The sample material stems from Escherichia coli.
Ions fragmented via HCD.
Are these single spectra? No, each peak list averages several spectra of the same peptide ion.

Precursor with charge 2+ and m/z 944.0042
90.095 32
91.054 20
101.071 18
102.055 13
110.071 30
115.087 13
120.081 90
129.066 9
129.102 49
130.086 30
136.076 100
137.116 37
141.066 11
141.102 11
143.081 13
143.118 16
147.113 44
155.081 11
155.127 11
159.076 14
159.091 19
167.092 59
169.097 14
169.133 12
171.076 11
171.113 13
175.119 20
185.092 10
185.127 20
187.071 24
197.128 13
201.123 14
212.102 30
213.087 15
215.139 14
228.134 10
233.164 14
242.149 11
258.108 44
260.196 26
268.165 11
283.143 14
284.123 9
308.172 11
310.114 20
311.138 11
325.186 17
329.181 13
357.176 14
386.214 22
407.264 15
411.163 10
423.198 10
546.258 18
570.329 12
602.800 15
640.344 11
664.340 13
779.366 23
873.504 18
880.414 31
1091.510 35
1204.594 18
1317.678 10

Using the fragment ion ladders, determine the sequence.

Precursor (2+) at m/z 944.0042: neutral mass 1885.994 Da.

y series, C-terminal residue first, counted from water plus a proton (19.018):
y1 147.113: +128.095 = K
y2 260.196: +113.083 = L/I
y3 407.264: +147.068 = F
y4 570.329: +163.065 = Y
Difference between MH+ and the last y ion: 1316.67 = an open gap

b ions, from the N-terminus, starting at a proton (1.007):
b? 187.071: +186.064 = a gap that may be W, or A + D, or E + G (this step gives no order)
b? 258.108: +71.037 = A
b? 357.176: +99.068 = V
b? 664.340: +307.164 = an open gap
b? 779.366: +115.026 = D
b? 880.414: +101.048 = T
b? 1091.510: +211.096 = a gap that may be N + P (this step gives no order)
b? 1204.594: +113.084 = L/I
b? 1317.678: +113.084 = L/I

Putting the steps together: [186.064]AV[307.164]DT[211.096]LLYFLK. This is not a full sequence. Each L may be isoleucine.

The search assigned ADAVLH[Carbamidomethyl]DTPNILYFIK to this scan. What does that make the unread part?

186.064 = AD (calculated 186.064)
307.164 = LH[Carbamidomethyl] (calculated 307.164)
211.096 = PN (calculated 211.096)
The whole peptide comes to 1885.994 Da, against 1885.994 measured.

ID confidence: 98%
What each peak is: 110.07 [Imm-H]; 120.08 [Imm-F]; 129.10 [y1-H2O]; 130.09 [y1-NH3]; 136.08 [Imm-Y]; 143.12 [internal-AV-CO]; 147.11 [y1]; 159.08 [a2]; 171.11 [internal-AV]; 187.07 [b2]; 212.10 [internal-PN]; 228.13 [internal-NI]; 258.11 [b3]; 260.20 [y2]; 283.14 [internal-YF-CO]; 308.17 [internal-LH[Carbamidomethyl]]; 310.11 [internal-H[Carbamidomethyl]D]; 311.14 [internal-YF]; 325.19 [internal-PNI]; 329.18 [a4]; 357.18 [b4]; 407.26 [y3]; 411.16 [internal-H[Carbamidomethyl]DT]; 423.20 [internal-LH[Carbamidomethyl]D]; 546.26 [b10++]; 570.33 [y4]; 602.80 [b11++]; 664.34 [b6]; 779.37 [b7]; 880.41 [b8]; 1091.51 [b10]; 1204.59 [b11]; 1317.68 [b12]